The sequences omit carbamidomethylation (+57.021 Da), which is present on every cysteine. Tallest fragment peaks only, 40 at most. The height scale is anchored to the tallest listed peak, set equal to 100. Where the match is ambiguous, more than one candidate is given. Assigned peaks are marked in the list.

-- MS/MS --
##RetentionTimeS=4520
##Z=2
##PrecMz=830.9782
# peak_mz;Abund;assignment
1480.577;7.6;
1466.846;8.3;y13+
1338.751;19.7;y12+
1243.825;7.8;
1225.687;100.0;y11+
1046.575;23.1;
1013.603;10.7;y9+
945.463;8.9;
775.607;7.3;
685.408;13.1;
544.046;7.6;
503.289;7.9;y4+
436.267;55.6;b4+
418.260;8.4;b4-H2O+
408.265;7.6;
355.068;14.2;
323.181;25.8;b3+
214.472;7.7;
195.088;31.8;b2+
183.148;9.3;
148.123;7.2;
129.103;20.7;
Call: GHKIPDIQGLVLQSR
Estimated confidence: probable
Elemental formula: C73H125N23O21 | Theoretical neutral mass: 1659.9420 Da | Error: -0.1 ppm | Explained intensity: 65% | Bond coverage: 5 of 14 | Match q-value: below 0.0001 | Observed mass: 1659.942 Da | Residues the ladder does not order: G1-H2, P5-D6, I7-V11, L12-R15

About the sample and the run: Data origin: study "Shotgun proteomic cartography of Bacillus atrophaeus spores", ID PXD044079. The sample under study is from Bacillus atrophaeus ATCC 9372. Sample details: strain: ATCC 9372; material: spores; extract: SDS-PAGE single band, trypsin digest. Protease used: trypsin. Spectra from Q Exactive HF.